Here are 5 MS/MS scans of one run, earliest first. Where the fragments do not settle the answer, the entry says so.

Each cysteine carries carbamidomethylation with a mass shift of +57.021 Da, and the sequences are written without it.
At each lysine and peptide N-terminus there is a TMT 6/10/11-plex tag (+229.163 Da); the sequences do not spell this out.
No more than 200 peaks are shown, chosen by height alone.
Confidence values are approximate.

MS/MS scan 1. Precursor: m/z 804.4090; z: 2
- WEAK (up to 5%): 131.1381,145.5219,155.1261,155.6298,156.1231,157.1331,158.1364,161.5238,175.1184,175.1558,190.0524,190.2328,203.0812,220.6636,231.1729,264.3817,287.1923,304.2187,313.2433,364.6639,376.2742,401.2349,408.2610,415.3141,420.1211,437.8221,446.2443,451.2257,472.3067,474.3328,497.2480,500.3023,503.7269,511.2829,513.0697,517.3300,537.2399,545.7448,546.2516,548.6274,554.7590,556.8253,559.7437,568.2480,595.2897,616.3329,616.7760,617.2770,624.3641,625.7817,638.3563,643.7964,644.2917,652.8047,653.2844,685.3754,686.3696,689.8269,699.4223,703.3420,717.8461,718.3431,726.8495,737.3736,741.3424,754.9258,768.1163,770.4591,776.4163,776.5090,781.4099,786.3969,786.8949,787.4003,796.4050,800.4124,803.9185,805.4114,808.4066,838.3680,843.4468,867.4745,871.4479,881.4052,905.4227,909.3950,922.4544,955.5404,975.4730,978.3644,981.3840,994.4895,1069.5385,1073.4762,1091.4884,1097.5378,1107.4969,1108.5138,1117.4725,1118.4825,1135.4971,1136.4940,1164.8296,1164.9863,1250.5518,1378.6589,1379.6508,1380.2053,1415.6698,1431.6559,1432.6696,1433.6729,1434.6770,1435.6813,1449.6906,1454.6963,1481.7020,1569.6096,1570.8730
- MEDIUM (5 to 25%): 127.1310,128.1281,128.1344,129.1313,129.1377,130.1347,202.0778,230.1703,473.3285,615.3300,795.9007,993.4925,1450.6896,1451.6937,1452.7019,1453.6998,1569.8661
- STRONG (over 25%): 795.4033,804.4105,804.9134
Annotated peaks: 127.1310 (reporter), 128.1281 (reporter), 128.1344 (reporter), 129.1313 (reporter), 129.1377 (reporter), 130.1347 (reporter), 131.1381 (reporter), 230.1703 (whole tag), 231.1729 (whole tag isotope), 287.1923 (b1), 376.2742 (y1), 401.2349 (b2), 472.3067 (a3), 473.3285 (y2), 474.3328 (y2 isotope), 497.2480 (y7++), 500.3023 (b3), 546.2516 (y8-NH3++), 554.7590 (y8++), 595.2897 (y9-H2O++), 615.3300 (b4), 616.3329 (b4 isotope), 652.8047 (y10-NH3++), 686.3696 (b5), 737.3736 (y4), 795.4033 (p-H2O++), 795.9007 (p-H2O++ isotope), 796.4050 (p-H2O++ 2nd isotope), 800.4124 (b6), 804.4105 (p++), 804.9134 (p++ isotope), 805.4114 (p++ 2nd isotope), 808.4066 (y5), 843.4468 (a7), 871.4479 (b7), 905.4227 (y6-NH3), 922.4544 (y6), 975.4730 (y7-H2O), 993.4925 (y7), 994.4895 (y7 isotope), 1091.4884 (y8-NH3), 1107.4969 (a9), 1108.5138 (y8), 1117.4725 (b9-H2O), 1118.4825 (b9-H2O isotope), 1135.4971 (b9), 1136.4940 (b9 isotope)
Proposed peptide: GNVDANAPEPK with a calcium ion in place of two protons (+37.947 Da); the site is not settled
P(correct): 0.90
Also possible: none in contention

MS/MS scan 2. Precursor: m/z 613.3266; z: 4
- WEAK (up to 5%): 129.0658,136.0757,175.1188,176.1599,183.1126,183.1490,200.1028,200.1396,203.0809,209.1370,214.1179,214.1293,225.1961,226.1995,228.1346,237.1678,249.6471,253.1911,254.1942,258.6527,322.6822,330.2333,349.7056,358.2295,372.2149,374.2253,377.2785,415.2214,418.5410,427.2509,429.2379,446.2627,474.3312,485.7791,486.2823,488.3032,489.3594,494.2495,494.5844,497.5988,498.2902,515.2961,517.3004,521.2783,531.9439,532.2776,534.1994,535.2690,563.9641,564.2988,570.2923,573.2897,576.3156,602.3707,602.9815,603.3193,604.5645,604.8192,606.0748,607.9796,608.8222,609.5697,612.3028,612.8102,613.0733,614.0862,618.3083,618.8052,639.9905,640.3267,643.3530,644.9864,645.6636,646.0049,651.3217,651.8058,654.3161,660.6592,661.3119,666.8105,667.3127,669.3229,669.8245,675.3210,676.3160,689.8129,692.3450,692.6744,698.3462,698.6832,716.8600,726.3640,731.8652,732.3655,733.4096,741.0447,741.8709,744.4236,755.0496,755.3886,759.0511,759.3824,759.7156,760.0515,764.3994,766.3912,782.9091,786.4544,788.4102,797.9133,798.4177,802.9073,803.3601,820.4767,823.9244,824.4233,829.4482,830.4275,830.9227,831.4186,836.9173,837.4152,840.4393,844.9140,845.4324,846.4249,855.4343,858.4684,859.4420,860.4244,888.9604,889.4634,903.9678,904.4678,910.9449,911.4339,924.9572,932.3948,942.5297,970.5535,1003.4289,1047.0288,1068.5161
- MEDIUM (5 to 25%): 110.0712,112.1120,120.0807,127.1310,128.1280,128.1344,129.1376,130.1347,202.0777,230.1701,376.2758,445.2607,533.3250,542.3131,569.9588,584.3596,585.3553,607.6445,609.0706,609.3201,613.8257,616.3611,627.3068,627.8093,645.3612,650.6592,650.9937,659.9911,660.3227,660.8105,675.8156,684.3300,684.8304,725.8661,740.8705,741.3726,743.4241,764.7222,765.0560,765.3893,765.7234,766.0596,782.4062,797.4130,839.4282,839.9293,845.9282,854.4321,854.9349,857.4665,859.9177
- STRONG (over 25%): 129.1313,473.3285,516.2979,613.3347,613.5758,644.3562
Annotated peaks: 127.1310 (reporter), 128.1280 (reporter), 128.1344 (reporter), 129.0658 (internal AG), 129.1313 (reporter), 129.1376 (reporter), 130.1347 (reporter), 200.1028 (internal AQ), 200.1396 (internal QV-CO), 214.1179 (internal VN), 228.1346 (internal QV), 230.1701 (whole tag), 237.1678 (y2++), 330.2333 (a1), 358.2295 (b1), 376.2758 (y1), 377.2785 (y1 isotope), 427.2509 (b2-H2O), 445.2607 (b2), 446.2627 (b2 isotope), 473.3285 (y2), 474.3312 (y2 isotope), 488.3032 (a3), 498.2902 (b3-H2O), 516.2979 (b3), 517.3004 (b3 isotope), 535.2690 (y8++), 608.8222 (p-H2O++++), 609.0706 (p-NH3++++), 609.3201 (p-NH3++++ isotope), 609.5697 (p-NH3++++ 2nd isotope), 616.3611 (a4), 618.3083 (y10-H2O++), 618.8052 (y10-H2O++ isotope), 627.3068 (y10++), 627.8093 (y10++ isotope), 644.3562 (b4), 645.3612 (b4 isotope), 675.3210 (y11-H2O++), 675.8156 (y11-NH3++), 676.3160 (y11-NH3++ isotope), 684.3300 (y11++), 684.8304 (y11++ isotope), 731.8652 (y12-H2O++), 732.3655 (y12-H2O++ isotope), 740.8705 (y12++), 741.3726 (y12++ isotope), 741.8709 (y12++ 2nd isotope), 743.4241 (b5), 744.4236 (b5 isotope), 788.4102 (y13-H2O++), 797.4130 (y13++), 797.9133 (y13++ isotope), 798.4177 (y13++ 2nd isotope), 845.4324 (y14-H2O++), 845.9282 (y14-NH3++), 846.4249 (y14-NH3++ isotope), 854.4321 (y14++), 854.9349 (y14++ isotope), 855.4343 (y14++ 2nd isotope), 857.4665 (b6), 858.4684 (b6 isotope), 903.9678 (y15++), 904.4678 (y15++ isotope), 970.5535 (b7), 1047.0288 (y18++)
Proposed peptide: QSAQVNLLNPSVAGAMEPK, carrying a potassium ion in place of a proton (+37.956 Da) at an undetermined site
P(correct): 0.45
Also possible: QSAQVNILNPSVAGAMEPK plus a potassium ion in place of a proton (+37.956 Da), site not determined, probability 0.45
I/L variants: identical fragment masses.

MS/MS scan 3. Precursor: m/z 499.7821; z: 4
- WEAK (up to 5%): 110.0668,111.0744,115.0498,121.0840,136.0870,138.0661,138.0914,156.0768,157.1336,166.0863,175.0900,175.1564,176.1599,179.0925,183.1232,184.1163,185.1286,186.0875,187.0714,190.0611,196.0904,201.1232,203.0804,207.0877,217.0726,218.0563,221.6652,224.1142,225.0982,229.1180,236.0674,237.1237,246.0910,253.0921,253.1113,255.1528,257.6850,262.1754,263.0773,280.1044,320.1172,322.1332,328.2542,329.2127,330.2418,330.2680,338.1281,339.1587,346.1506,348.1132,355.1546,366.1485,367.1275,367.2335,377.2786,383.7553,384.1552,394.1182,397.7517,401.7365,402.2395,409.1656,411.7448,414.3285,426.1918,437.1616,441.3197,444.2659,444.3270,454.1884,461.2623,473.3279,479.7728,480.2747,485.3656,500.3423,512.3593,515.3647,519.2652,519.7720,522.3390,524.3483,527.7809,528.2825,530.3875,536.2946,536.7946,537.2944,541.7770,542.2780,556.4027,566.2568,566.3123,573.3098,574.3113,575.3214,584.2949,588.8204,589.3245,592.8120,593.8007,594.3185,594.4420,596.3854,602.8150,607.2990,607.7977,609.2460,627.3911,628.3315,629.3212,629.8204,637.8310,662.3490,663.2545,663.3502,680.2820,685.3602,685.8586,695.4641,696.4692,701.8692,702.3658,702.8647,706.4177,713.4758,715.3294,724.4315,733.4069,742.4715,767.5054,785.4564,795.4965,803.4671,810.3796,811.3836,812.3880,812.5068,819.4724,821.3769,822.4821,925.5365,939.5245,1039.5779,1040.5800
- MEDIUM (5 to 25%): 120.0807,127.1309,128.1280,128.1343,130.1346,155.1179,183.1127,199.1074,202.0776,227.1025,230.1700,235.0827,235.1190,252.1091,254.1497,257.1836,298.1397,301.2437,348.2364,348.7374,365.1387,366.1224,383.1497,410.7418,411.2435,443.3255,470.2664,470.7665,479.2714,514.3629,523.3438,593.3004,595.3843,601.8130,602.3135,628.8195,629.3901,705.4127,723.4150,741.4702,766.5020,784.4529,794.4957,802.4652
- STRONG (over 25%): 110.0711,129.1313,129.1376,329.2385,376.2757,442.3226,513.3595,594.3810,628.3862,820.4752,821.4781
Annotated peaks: -
Proposed peptide: no confident match

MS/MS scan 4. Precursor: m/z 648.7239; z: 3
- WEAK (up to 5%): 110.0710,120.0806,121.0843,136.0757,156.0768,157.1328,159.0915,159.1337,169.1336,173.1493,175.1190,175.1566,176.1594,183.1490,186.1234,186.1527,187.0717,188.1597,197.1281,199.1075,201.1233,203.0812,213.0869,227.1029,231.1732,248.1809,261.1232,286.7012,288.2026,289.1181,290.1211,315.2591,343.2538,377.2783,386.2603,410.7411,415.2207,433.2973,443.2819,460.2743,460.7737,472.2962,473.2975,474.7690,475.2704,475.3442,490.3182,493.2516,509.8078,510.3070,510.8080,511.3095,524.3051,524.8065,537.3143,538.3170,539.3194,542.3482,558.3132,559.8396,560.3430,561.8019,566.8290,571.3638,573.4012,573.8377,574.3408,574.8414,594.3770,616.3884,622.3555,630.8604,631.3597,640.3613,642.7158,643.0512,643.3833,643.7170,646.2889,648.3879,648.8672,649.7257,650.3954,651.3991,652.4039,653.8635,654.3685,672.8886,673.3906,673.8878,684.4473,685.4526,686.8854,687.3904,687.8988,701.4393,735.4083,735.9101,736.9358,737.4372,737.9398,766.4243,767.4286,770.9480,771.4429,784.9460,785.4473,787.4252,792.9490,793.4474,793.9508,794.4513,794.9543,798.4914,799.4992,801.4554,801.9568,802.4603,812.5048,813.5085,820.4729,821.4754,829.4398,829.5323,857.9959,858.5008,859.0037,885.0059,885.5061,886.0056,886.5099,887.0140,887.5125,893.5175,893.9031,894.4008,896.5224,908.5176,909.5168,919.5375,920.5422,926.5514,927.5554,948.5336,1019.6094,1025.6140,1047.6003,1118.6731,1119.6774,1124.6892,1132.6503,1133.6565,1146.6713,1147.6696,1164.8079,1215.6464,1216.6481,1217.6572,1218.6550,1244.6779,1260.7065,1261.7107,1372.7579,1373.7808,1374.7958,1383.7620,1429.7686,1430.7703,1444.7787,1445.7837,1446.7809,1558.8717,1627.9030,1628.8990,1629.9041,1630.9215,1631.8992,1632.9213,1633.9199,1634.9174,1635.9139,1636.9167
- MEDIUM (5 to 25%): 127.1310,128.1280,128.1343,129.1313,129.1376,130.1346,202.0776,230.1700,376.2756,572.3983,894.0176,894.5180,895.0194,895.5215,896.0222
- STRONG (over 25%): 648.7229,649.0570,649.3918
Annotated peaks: 127.1310 (reporter), 128.1280 (reporter), 128.1343 (reporter), 129.1313 (reporter), 129.1376 (reporter), 130.1346 (reporter), 230.1700 (whole tag), 231.1732 (whole tag isotope), 286.7012 (y3++), 315.2591 (a1), 343.2538 (b1), 376.2756 (y1), 377.2783 (y1 isotope), 410.7411 (y5++), 460.2743 (y6++), 472.2962 (b2), 473.2975 (b2 isotope), 475.3442 (y2), 509.8078 (y7++), 558.3132 (y8-NH3++), 566.8290 (y8++), 571.3638 (b3), 572.3983 (y3), 573.4012 (y3 isotope), 630.8604 (y9++), 631.3597 (y9++ isotope), 642.7158 (p-H2O+++), 643.0512 (p-NH3+++), 643.3833 (p-NH3+++ isotope), 643.7170 (p-NH3+++ 2nd isotope), 648.7229 (p+++), 649.0570 (p+++ isotope), 649.3918 (p+++ 2nd isotope), 649.7257 (p+++ 3rd isotope), 684.4473 (b4), 685.4526 (b4 isotope), 736.9358 (y11++), 737.4372 (y11++ isotope), 737.9398 (y11++ 2nd isotope), 792.9490 (y12-NH3++), 793.4474 (y12-NH3++ isotope), 801.4554 (y12++), 801.9568 (y12++ isotope), 802.4603 (y12++ 2nd isotope), 812.5048 (b5), 813.5085 (b5 isotope), 820.4729 (y5), 821.4754 (y5 isotope), 919.5375 (y6), 920.5422 (y6 isotope), 926.5514 (b6), 927.5554 (b6 isotope), 1025.6140 (b7), 1124.6892 (b8), 1132.6503 (y8), 1133.6565 (y8 isotope), 1260.7065 (y9), 1261.7107 (y9 isotope), 1372.7579 (b10), 1373.7808 (y10), 1374.7958 (y10 isotope)
Proposed peptide: IEVIQNVVPEPVK with a sodium ion in place of a proton (+21.982 Da) (unlocalised)
P(correct): 0.90
Also possible: none in contention

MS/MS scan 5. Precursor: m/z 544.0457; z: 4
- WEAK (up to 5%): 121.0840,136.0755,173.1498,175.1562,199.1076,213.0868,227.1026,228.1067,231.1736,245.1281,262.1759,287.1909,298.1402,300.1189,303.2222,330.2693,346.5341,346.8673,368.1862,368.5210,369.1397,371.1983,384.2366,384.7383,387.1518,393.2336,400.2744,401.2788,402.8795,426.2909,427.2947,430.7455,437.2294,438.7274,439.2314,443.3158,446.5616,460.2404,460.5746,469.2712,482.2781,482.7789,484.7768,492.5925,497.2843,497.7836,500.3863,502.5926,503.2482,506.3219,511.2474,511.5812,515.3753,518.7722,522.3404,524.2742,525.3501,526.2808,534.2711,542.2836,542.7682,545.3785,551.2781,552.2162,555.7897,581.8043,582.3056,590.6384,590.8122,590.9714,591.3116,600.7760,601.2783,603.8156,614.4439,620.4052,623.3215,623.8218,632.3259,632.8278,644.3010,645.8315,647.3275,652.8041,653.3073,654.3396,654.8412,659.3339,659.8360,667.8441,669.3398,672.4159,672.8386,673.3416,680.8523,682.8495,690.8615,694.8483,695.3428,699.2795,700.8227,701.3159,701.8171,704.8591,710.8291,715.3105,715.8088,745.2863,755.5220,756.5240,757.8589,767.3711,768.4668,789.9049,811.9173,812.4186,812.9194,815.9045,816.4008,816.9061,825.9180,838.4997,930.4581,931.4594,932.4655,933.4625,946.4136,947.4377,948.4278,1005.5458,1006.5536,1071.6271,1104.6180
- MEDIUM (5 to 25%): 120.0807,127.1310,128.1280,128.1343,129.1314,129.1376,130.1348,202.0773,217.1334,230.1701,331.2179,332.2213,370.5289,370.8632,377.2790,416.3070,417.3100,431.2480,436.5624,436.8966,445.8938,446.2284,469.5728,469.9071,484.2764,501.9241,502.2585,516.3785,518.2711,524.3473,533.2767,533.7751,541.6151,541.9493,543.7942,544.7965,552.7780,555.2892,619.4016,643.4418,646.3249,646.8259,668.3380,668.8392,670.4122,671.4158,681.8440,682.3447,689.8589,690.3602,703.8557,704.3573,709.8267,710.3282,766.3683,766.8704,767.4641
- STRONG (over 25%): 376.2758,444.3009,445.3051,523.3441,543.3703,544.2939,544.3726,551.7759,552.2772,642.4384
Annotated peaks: 120.0807 (imm(F)), 121.0840 (imm(F) isotope), 127.1310 (reporter), 128.1280 (reporter), 128.1343 (reporter), 129.1314 (reporter), 129.1376 (reporter), 130.1348 (reporter), 213.0868 (internal DP), 217.1334 (internal PF-CO), 230.1701 (whole tag), 231.1736 (whole tag isotope), 245.1281 (internal PF), 262.1759 (y2++), 300.1189 (internal SDP), 303.2222 (a1), 331.2179 (b1), 332.2213 (b1 isotope), 376.2758 (y1), 377.2790 (y1 isotope), 384.2366 (y4++), 384.7383 (y4++ isotope), 416.3070 (a2), 426.2909 (b2-H2O), 444.3009 (b2), 503.2482 (y6++), 506.3219 (y2-NH3), 515.3753 (a3), 523.3441 (y2), 524.3473 (y2 isotope), 525.3501 (y2 2nd isotope), 551.7759 (y7++), 552.2772 (y7++ isotope), 552.7780 (y7++ 2nd isotope), 600.7760 (y8-NH3++), 601.2783 (y8-NH3++ isotope), 614.4439 (a4), 642.4384 (b4), 643.4418 (b4 isotope), 652.8041 (y9++), 653.3073 (y9++ isotope), 670.4122 (y3), 671.4158 (y3 isotope), 672.4159 (y3 2nd isotope), 700.8227 (y10-H2O++), 701.3159 (y10-NH3++), 701.8171 (y10-NH3++ isotope), 709.8267 (y10++), 710.3282 (y10++ isotope), 710.8291 (y10++ 2nd isotope), 755.5220 (b5), 756.5240 (b5 isotope), 757.8589 (y11-NH3++), 766.3683 (y11++), 766.8704 (y11++ isotope), 767.3711 (y11++ 2nd isotope), 767.4641 (y4), 768.4668 (y4 isotope), 815.9045 (y12++), 816.4008 (y12++ isotope), 816.9061 (y12++ 2nd isotope), 838.4997 (y5), 1071.6271 (b8)
Proposed peptide: TIVVINSDPEAPFFK plus a calcium ion in place of two protons (+37.947 Da), site not determined
P(correct): 0.90
Also possible: none in contention

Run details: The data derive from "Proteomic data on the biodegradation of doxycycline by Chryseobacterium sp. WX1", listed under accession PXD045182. This one is from Chryseobacterium sp. P567. Recorded for this sample: strain: WX1; material: cells; time: 24 h; medium: doxycycline degradation medium. Enzyme: trypsin. The mass spectrometer used was Orbitrap Exploris 480, with HCD as the fragmentation method.